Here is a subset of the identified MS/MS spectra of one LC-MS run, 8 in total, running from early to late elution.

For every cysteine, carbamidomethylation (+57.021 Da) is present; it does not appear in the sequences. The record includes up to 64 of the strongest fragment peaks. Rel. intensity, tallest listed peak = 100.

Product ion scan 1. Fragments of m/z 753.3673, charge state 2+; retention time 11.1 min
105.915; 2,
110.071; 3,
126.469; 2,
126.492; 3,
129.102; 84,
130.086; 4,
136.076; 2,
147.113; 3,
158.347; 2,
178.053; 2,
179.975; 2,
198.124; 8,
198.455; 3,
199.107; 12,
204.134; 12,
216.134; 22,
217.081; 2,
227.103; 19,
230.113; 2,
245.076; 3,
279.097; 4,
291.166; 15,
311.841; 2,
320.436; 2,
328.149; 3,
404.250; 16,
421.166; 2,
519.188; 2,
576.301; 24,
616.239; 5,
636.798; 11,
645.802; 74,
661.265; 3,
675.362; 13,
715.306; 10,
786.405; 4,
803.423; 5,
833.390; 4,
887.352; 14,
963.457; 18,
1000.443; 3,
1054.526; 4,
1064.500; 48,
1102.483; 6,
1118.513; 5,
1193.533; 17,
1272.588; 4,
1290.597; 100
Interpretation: SKPETCQVGDLSGK
Probability correct: 99%
Modified residues: only the fixed ones
Precursor mass error: +0.6 ppm
Intensity explained: 89%
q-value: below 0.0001
Peak assignments:
147.113	y1
204.134	y2
291.166	y3
404.250	y4
576.301	y6
675.362	y7
803.423	y8
963.457	y9
1064.500	y10
1193.533	y11
1290.597	y12
645.802	y12^2
216.134	b2
1102.483	b10
129.102	y1-18
130.086	y1-17
786.405	y8-17
1272.588	y12-18
636.798	y12-18^2
198.124	b2-18
199.107	b2-17
227.103	internal-PE
328.149	internal-PET
519.188	internal-ETCQ
616.239	internal-PETCQ
715.306	internal-PETCQV

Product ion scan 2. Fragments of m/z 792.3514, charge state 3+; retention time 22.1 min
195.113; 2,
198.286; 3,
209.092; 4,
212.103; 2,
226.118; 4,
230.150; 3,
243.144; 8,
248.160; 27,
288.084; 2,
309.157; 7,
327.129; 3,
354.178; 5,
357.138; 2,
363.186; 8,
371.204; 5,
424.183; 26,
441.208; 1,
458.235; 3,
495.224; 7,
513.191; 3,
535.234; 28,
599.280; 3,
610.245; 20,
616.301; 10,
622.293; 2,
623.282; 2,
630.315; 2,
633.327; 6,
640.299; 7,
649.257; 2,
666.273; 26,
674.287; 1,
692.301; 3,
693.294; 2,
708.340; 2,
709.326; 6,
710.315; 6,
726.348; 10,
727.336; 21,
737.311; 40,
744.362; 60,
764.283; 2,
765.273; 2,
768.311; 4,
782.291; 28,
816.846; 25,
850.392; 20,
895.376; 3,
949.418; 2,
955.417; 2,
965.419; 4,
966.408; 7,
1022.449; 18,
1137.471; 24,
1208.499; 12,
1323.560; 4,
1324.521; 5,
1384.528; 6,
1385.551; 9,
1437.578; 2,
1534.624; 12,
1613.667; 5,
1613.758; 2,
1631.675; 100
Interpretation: NKQSSAQPPNDADGDIAMGDDTK
Probability correct: 99%
Modified residues: none
Precursor mass error: -0.8 ppm
Intensity explained: 77%
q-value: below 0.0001
Peak assignments:
248.160	y2
363.186	y3
535.234	y5
666.273	y6
737.311	y7
850.392	y8
965.419	y9
1022.449	y10
1137.471	y11
1208.499	y12
1437.578	y14
1534.624	y15
1631.675	y16
243.144	b2
371.204	b3
458.235	b4
616.301	b6
744.362	b7
949.418	b19^2
230.150	y2-18
1613.667	y16-18
226.118	b2-17
354.178	b3-17
441.208	b4-17
599.280	b6-17
726.348	b7-18
727.336	b7-17
195.113	internal-PP
212.103	internal-PN
288.084	internal-DGD
309.157	internal-PPN
327.129	internal-PND
424.183	internal-PPND
513.191	internal-PNDAD
610.245	internal-PPNDAD

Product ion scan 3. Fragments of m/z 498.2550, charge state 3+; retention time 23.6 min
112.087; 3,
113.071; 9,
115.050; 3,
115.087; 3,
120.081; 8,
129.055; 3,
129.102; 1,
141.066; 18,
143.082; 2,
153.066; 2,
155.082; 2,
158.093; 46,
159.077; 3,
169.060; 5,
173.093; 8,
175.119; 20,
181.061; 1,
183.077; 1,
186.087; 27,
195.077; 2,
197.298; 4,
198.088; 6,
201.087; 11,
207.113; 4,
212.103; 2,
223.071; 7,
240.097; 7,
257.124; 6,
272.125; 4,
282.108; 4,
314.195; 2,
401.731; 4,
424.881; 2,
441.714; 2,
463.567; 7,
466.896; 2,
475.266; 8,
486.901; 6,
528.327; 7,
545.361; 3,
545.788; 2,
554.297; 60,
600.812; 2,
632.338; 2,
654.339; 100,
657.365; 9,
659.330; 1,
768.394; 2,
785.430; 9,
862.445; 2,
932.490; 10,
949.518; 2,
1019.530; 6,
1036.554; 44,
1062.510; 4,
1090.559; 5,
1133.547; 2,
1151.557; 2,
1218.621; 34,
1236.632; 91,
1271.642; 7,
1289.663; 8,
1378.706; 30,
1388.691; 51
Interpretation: NAAEASFQETIRR
Probability correct: 99%
Modified residues: none
Precursor mass error: +0.1 ppm
Intensity explained: 81%
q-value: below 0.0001
Peak assignments:
175.119	y1
401.731	y6^2
949.518	y7
475.266	y7^2
1036.554	y8
554.297	y9^2
1236.632	y10
654.339	y11^2
1378.706	y12
186.087	b2
257.124	b3
314.195	y2-17
528.327	y4-17
657.365	y5-17
785.430	y6-17
932.490	y7-17
1019.530	y8-17
1090.559	y9-17
545.788	y9-17^2
1218.621	y10-18
1289.663	y11-18
169.060	b2-17
240.097	b3-17
158.093	a2
115.087	internal-AA-28
141.066	internal-AS-18
143.082	internal-AA
159.077	internal-AS
173.093	internal-AE-28
183.077	internal-AE-18
201.087	internal-AE
272.125	internal-AAE
112.087	R-17 immonium
120.081	F immonium

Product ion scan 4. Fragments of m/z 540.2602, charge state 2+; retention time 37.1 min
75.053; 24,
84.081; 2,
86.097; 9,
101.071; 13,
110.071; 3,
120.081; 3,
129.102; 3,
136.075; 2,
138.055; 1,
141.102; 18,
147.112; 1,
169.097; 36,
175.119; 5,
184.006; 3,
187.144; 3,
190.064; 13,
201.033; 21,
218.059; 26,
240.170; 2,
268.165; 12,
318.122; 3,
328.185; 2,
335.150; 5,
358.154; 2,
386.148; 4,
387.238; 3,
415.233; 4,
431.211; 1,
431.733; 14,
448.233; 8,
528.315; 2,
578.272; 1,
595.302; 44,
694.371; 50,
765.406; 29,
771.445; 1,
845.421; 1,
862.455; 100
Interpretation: GCPAVFICR
Probability correct: 99%
Modified residues: only the fixed ones
Precursor mass error: +0.6 ppm
Intensity explained: 82%
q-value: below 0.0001
Peak assignments:
175.119	y1
335.150	y2
448.233	y3
595.302	y4
694.371	y5
765.406	y6
862.455	y7
431.733	y7^2
218.059	b2
386.148	b4
318.122	y2-17
431.211	y3-17
578.272	y4-17
190.064	a2
358.154	a4
141.102	internal-PA-28
169.097	internal-PA
268.165	internal-PAV
415.233	internal-PAVF
528.315	internal-PAVFI
86.097	L/I immonium
120.081	F immonium

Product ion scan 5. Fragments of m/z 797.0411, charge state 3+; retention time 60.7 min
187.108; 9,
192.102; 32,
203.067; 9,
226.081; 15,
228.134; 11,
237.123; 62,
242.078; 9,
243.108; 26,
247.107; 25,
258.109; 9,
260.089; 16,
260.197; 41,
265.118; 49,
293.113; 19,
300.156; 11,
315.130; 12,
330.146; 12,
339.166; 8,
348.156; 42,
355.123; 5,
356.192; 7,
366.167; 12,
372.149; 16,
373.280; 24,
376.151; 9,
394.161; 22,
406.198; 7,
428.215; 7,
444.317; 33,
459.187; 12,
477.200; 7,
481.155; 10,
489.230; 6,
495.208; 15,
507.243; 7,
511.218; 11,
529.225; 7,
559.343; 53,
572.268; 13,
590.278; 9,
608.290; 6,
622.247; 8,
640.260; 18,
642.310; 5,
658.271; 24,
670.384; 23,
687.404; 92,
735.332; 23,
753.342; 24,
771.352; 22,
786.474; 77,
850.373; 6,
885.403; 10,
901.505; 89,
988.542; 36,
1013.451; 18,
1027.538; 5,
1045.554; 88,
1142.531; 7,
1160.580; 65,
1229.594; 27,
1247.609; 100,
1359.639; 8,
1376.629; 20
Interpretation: YTTYELNQESDGSDVQDALLK
Probability correct: 99%
Modified residues: none
Precursor mass error: +1.9 ppm
Intensity explained: 88%
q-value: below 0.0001
Peak assignments:
260.197	y2
373.280	y3
444.317	y4
559.343	y5
687.404	y6
786.474	y7
901.505	y8
988.542	y9
1045.554	y10
1160.580	y11
1247.609	y12
1376.629	y13
265.118	b2
366.167	b3
529.225	b4
658.271	b5
771.352	b6
885.403	b7
1013.451	b8
670.384	y6-17
1027.538	y10-18
1229.594	y12-18
1359.639	y13-17
247.107	b2-18
348.156	b3-18
511.218	b4-18
640.260	b5-18
753.342	b6-18
237.123	a2
203.067	internal-SD
228.134	internal-LN
242.078	internal-SDG-18
243.108	internal-NQ
258.109	internal-QE
260.089	internal-SDG
293.113	internal-YE
300.156	internal-DAL
315.130	internal-QDA
356.192	internal-LNQ
372.149	internal-NQE
376.151	internal-TYE-18
394.161	internal-TYE
406.198	internal-YEL
428.215	internal-QDAL
459.187	internal-NQES
495.208	internal-TTYE
507.243	internal-TYEL

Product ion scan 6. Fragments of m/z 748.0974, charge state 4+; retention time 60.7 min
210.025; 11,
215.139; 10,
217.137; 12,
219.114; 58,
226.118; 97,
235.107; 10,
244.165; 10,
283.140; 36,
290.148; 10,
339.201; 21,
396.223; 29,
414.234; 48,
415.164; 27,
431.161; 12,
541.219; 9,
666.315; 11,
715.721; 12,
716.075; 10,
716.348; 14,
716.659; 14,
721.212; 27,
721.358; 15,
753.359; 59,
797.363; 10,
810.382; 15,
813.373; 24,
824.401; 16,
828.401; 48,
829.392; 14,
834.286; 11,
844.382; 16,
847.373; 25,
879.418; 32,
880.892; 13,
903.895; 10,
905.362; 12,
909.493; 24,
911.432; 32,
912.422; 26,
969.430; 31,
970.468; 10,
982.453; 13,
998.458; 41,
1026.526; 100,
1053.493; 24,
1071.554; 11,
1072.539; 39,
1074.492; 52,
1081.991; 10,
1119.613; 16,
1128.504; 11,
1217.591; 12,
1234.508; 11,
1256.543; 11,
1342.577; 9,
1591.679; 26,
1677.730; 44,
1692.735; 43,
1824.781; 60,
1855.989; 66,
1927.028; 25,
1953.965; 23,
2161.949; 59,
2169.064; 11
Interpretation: GDKLPMGEPQLMTSFTEEGQFKDM[+15.9949]EK
Probability correct: 90%
Modified residues: oxidation on M24
Precursor mass error: +1.7 ppm
Intensity explained: 29%
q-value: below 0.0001
Peak assignments:
666.315	y5
813.373	y6
998.458	y8
1256.543	y10
1591.679	y13
1692.735	y14
2161.949	y18
414.234	b4
828.401	b8
1053.493	b10
903.895	y15-17^2
283.140	b3-18
396.223	b4-18
810.382	b8-18
1217.591	b22-18^2
339.201	internal-PQL
415.164	internal-PMGE

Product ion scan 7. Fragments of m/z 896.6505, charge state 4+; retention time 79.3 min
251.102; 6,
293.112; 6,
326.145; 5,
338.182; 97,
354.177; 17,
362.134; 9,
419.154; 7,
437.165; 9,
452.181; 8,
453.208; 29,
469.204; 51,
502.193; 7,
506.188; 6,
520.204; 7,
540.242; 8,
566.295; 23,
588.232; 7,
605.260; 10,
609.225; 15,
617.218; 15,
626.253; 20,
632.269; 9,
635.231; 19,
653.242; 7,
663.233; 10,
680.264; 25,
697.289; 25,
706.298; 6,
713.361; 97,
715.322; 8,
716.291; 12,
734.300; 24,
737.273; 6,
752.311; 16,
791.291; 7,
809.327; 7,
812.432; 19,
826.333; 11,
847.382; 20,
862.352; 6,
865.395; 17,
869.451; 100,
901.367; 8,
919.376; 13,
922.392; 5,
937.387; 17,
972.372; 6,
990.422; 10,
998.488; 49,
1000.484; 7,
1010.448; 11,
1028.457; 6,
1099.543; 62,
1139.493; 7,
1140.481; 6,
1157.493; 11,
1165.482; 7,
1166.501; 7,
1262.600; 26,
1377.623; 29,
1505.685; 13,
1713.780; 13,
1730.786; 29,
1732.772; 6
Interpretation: ESYGTDVLYEPNNGNEAPQQDYTEGVFIDYR
Probability correct: 99%
Modified residues: none
Precursor mass error: +0.8 ppm
Intensity explained: 75%
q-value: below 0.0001
Peak assignments:
338.182	y2
453.208	y3
566.295	y4
713.361	y5
812.432	y6
869.451	y7
998.488	y8
1099.543	y9
1262.600	y10
1377.623	y11
1505.685	y12
1730.786	y14
437.165	b4
653.242	b6
752.311	b7
865.395	b8
1028.457	b9
1157.493	b10
1713.780	y14-17
362.134	b3-18
419.154	b4-18
520.204	b5-18
635.231	b6-18
734.300	b7-18
847.382	b8-18
1010.448	b9-18
1139.493	b10-18
251.102	internal-SY
293.112	internal-YE
326.145	internal-PNN
354.177	internal-PQQ
469.204	internal-PQQD
626.253	internal-PNNGNE
632.269	internal-PQQDY

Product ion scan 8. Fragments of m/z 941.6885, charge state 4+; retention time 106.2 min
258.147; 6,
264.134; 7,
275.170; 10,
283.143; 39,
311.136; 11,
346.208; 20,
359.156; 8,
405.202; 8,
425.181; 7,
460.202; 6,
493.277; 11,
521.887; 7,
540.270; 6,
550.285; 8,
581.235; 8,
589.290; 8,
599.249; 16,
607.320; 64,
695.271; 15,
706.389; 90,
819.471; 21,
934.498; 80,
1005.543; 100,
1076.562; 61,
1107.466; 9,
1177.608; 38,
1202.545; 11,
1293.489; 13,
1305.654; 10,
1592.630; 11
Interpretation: YFGGSSPYDGFDSETLQYLTTEQTAADIVNFAQK
Probability correct: 90%
Modified residues: none
Precursor mass error: +0.9 ppm
Intensity explained: 91%
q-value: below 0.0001
Peak assignments:
275.170	y2
346.208	y3
493.277	y4
607.320	y5
706.389	y6
819.471	y7
934.498	y8
1005.543	y9
1076.562	y10
1177.608	y11
1305.654	y12
311.136	b2
425.181	b4
599.249	b6
1293.489	b12
258.147	y2-17
581.235	b6-18
1592.630	b15-18
283.143	a2
359.156	internal-TEQ
460.202	internal-TTEQ
695.271	internal-PYDGFD

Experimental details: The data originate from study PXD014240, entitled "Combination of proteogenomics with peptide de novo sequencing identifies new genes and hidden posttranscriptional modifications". Organism(s): Sordaria macrospora. The digestion used trypsin.